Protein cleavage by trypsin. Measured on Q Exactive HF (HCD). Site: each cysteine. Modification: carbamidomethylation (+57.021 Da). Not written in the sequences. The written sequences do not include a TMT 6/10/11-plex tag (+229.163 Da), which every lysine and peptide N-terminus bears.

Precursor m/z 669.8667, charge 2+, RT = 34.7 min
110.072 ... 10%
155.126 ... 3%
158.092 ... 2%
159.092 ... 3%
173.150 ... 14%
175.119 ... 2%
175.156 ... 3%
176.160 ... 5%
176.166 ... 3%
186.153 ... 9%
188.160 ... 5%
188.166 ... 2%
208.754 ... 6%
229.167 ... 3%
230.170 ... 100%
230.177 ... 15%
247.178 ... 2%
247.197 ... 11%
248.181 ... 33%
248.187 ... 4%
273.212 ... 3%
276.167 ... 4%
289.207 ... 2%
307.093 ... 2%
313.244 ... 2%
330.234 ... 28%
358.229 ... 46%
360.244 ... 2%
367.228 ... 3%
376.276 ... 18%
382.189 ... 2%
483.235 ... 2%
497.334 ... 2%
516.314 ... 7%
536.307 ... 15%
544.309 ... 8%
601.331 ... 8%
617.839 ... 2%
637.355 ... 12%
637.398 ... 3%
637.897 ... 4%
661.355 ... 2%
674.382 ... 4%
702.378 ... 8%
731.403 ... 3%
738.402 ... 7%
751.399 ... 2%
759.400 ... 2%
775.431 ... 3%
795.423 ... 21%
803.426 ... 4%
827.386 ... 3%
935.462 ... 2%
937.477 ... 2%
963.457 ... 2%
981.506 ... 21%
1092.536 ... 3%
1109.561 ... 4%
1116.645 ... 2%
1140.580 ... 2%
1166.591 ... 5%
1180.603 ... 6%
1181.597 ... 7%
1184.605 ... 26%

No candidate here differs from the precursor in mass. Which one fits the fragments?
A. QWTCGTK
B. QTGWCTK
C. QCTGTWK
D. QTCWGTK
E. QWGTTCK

E, that is, QWGTTCK. Totals of matched b and y ions: 6 for A, 6 for B, 4 for C, 4 for D and 12 for E.

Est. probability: 0.99
Peaks accounted for:
376.276	y1 +K
536.307	y2 +C
637.355	y3 +T
738.402	y4 +T
795.423	y5 +G
981.506	y6 +W
358.229	b1 +Q
544.309	b2 +W
601.331	b3 +G
702.378	b4 +T
803.426	b5 +T
963.457	b6 +C
330.234	a1
516.314	a2
674.382	a4
775.431	a5
935.462	a6
661.355	p-NH3²⁺
159.092	imm. W
230.170	whole tag